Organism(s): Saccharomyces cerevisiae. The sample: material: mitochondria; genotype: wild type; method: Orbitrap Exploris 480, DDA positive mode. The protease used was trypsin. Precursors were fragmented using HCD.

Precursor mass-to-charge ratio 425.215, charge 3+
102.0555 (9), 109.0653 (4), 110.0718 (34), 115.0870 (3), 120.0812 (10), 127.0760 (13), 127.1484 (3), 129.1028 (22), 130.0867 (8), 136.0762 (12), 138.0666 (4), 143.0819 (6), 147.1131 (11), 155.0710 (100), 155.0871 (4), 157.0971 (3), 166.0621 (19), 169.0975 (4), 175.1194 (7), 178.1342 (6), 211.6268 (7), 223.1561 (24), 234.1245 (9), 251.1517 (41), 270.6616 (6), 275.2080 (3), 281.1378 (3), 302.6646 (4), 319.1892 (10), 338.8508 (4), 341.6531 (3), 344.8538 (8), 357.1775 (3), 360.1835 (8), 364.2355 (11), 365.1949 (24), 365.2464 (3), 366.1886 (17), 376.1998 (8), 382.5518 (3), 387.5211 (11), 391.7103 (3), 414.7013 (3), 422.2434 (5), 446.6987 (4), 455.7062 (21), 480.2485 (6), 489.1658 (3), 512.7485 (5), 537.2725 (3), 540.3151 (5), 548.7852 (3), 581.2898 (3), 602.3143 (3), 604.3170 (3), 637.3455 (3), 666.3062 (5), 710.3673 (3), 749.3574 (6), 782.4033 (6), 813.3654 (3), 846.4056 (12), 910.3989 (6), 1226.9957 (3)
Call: IHLPM[+15.9949]EDM[+15.9949]KK (prob. 0.99)
Formula: C54H92N14O17S2 | Share of listed intensity explained: 41% | Taxon: Saccharomyces cerevisiae | Precursor neutral mass: 1272.623 Da | Residues the ladder does not order: P4-M5
Peak labels:
y_1: 147.1131
y_2: 275.2080
y_3: 422.2434
y_3^2: 211.6268
y_4: 537.2725
y_5: 666.3062
y_7: 910.3989
y_7^2: 455.7062
y_9^3: 387.5211
b_2: 251.1517
b_3: 364.2355
y_1-H2O: 129.1028
y_1-NH3: 130.0867
y_5-CH4SO: 602.3143
y_7-CH4SO: 846.4056
y_7-H2O^2: 446.6987
b_6-H2O^2: 360.1835
a_2: 223.1561
PM[+15.9949]ED internal: 489.1658
immonium E: 102.0555
immonium H: 110.0718